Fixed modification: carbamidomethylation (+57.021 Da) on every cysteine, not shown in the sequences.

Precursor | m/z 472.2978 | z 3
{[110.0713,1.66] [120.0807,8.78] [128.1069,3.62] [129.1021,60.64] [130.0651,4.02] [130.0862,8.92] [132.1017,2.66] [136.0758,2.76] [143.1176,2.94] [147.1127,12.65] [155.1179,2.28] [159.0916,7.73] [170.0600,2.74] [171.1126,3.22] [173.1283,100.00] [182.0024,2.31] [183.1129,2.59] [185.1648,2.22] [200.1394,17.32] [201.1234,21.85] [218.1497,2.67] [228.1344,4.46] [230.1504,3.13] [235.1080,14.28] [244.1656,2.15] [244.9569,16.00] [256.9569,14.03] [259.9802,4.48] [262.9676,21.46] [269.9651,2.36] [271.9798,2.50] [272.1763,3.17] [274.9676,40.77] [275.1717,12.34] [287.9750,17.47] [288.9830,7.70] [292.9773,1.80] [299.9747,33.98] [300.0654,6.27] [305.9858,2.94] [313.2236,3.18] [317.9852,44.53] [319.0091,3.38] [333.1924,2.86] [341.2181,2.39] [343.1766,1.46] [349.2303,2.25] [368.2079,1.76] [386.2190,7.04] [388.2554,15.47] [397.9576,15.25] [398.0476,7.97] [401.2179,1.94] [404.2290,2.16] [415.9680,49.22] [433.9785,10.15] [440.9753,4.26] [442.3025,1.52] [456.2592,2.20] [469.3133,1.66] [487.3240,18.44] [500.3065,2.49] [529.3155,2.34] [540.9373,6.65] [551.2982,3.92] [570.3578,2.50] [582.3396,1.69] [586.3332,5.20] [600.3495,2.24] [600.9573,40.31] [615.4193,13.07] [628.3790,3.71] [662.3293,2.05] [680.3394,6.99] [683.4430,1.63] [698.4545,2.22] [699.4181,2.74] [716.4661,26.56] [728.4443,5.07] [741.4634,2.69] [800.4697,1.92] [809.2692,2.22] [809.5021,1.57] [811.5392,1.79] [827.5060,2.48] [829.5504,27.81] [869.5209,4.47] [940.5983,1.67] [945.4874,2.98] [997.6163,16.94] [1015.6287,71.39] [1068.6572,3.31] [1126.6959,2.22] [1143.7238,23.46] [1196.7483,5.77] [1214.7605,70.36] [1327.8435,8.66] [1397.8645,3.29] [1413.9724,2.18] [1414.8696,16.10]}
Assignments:
147.1127,y1
218.1497,y2
275.1717,y3
388.2554,y4
487.3240,y5
244.1656,y5^2+
615.4193,y6
716.4661,y7
829.5504,y8
1015.6287,y9
1143.7238,y10
1214.7605,y11
1327.8435,y12
201.1234,b2
586.3332,b5
699.4181,b6
800.4697,b7
129.1021,y1-H2O
130.0862,y1-NH3
200.1394,y2-H2O
698.4545,y7-H2O
811.5392,y8-H2O
997.6163,y9-H2O
1126.6959,y10-NH3
1196.7483,y11-H2O
183.1129,b2-H2O
173.1283,a2
1414.8696,precursor
143.1176,internal-LG-CO
171.1126,internal-LG
230.1504,internal-TK
313.2236,internal-IAK
341.2181,internal-VLGA
386.2190,internal-AKW
401.2179,internal-WLT
442.3025,internal-LTKV
529.3155,internal-KWLT
159.0916,Imm-W
Top hit: SIAKWLTKVLGAK
Estimated probability: 0.99
Mods: none
Formula: C67H115N17O16
Calculated mass: 1413.8708 Da
Error: +0.6 ppm
Cleavages seen: 12 of 12
Order not shown by the fragments: none

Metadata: The digestion used trypsin. These spectra were measured on Orbitrap Exploris 480.